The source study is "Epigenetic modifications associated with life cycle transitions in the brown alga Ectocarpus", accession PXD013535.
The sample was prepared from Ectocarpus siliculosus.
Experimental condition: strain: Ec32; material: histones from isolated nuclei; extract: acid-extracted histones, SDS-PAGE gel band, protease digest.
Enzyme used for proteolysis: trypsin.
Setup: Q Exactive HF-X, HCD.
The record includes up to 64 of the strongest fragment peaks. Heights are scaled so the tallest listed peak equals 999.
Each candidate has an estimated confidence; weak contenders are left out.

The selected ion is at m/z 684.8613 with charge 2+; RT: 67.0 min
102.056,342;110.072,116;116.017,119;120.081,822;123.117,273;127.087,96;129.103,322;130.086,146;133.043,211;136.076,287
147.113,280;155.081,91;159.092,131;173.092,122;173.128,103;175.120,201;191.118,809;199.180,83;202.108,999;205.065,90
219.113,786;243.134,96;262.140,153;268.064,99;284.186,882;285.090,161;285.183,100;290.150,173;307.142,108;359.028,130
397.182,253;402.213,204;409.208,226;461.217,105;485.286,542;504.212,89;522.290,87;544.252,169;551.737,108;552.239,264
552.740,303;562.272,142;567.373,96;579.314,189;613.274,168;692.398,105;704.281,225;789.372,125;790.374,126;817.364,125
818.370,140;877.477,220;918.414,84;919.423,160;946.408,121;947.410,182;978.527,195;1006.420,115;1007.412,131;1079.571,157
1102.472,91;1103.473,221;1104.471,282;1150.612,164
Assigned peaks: 147.11 [y1 +K] | 262.14 [y2 +D] | 409.21 [y3 +F] | 522.29 [y4 +I] | 579.31 [y5 +G] | 692.40 [y6 +L] | 877.48 [y8 +GQ] | 978.53 [y9 +T] | 1079.57 [y10 +T] | 1150.61 [y11 +A] | 219.11 [b2 +AF] | 290.15 [b3 +A] | 129.10 [y1-H2O] | 130.09 [y1-NH3] | 191.12 [a2] | 120.08 [Imm-F]
First choice: AFATTGQLGIFDK, confident
PTMs: none
Monoisotopic mass: 1367.7085 Da
Precursor mass error: -0.3 ppm
Share of listed intensity explained: 34%
Source protein: Zeta-carotene desaturase, chloroplastic/chromoplastic (ZDS, D8LJ40)
Taxon: Ectocarpus siliculosus
Precursor neutral mass: 1367.708 Da